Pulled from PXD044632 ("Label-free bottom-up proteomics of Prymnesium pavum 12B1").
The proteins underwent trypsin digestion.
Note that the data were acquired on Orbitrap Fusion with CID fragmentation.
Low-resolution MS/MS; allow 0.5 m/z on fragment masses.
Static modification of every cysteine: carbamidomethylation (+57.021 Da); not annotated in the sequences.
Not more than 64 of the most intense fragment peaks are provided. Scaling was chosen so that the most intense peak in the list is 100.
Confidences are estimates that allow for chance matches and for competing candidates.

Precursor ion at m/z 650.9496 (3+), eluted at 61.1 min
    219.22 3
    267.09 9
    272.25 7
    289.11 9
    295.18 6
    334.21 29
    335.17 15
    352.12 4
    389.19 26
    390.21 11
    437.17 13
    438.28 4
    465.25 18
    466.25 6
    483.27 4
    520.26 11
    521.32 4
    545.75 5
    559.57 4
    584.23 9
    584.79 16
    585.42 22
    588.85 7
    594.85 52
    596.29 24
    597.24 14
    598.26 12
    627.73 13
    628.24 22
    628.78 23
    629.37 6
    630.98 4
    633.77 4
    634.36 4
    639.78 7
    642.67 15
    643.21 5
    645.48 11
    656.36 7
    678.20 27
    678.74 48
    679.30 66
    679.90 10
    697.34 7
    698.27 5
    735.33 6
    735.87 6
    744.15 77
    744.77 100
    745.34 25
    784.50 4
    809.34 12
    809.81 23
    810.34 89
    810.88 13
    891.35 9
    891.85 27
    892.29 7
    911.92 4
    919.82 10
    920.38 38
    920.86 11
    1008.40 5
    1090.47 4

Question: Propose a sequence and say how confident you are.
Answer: LGYMMTSPGVCCGQHPR (99%)

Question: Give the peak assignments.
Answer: [(272.25, "y2"), (334.21, "b3"), (437.17, "a4"), (465.25, "b4"), (466.25, "b4 iso1"), (520.26, "y4-17"), (521.32, "y4-17 iso1"), (584.23, "y10^2"), (596.29, "b5"), (628.24, "y11^2"), (678.74, "y12^2"), (679.30, "b12^2"), (697.34, "b6"), (744.15, "y13^2"), (784.50, "b7"), (809.81, "y14^2"), (891.35, "y15^2"), (919.82, "y16^2"), (920.38, "b9-18")]

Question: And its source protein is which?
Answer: Uncharacterized protein (AB1Y20_006305, A0AB34J4A6), residues 47 to 63.

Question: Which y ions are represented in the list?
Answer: y2, y10, y11, y12, y13, y14, y15 and y16.